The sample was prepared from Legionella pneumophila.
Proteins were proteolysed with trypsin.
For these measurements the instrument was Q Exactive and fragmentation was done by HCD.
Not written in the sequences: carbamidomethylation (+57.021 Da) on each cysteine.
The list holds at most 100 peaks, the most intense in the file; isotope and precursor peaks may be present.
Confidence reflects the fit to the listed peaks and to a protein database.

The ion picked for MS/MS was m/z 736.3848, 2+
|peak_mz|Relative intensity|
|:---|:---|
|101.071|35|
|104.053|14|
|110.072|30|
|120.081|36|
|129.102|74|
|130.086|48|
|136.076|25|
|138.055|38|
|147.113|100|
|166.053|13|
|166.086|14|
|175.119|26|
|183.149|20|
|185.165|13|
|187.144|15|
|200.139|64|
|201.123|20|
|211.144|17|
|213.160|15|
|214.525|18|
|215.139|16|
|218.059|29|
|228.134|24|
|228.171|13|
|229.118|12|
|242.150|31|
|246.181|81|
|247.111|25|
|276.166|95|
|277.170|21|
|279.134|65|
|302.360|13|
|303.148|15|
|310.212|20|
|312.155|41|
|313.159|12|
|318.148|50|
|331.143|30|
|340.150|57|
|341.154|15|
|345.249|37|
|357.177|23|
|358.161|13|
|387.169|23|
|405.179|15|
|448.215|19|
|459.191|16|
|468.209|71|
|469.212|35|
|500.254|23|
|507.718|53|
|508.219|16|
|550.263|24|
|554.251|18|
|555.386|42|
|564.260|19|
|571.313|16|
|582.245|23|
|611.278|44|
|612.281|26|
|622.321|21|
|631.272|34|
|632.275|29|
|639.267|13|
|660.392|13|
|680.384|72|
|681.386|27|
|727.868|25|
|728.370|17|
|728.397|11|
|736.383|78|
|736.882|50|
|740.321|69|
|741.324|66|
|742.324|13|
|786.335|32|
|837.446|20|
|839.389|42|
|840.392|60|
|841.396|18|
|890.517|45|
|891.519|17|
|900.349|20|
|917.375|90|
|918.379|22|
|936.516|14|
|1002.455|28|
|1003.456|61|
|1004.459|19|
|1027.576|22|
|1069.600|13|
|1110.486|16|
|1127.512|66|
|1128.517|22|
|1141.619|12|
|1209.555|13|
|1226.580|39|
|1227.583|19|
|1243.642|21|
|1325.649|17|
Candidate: CGINHGFMPIVVK
Confidence: 99%
PTMs: only the fixed ones | Calculated monoisotopic mass: 1470.7476 Da | Mass error: +5.1 ppm | Backbone bonds with an ion: 11 of 12 | Precursor neutral mass: 1470.755 Da | Cleavage: one end was not made by the enzyme
Assigned peaks: 147.113 -> y1, 917.375 -> b8, 246.181 -> y2, 736.383 -> p++, 129.102 -> y1-H2O, 1127.512 -> b10, 507.718 -> b9++, 736.882 -> p++ 13C, 130.086 -> y1-NH3, 890.517 -> y8, 555.386 -> y5, 1226.580 -> b11, 345.249 -> y3, 120.081 -> F immonium, 786.335 -> b7, 110.072 -> H immonium, 331.143 -> b3, 218.059 -> b2, 727.868 -> p-NH3++, 582.245 -> b5, 918.379 -> b8 13C, 1027.576 -> y9, 1128.517 -> b10 13C, 900.349 -> b8-NH3, 310.212 -> internal PIV, 1227.583 -> b11 13C, 564.260 -> b10++, 554.251 -> a5, 1325.649 -> b12, 891.519 -> y8 13C, 728.370 -> p-NH3++ 13C, 459.191 -> b8++, 571.313 -> y10++, 1110.486 -> b10-NH3, 508.219 -> b9++ 13C, 303.148 -> a3, 104.053 -> M immonium, 1209.555 -> b11-NH3, 639.267 -> b6, 228.171 -> y2-H2O, 1141.619 -> y10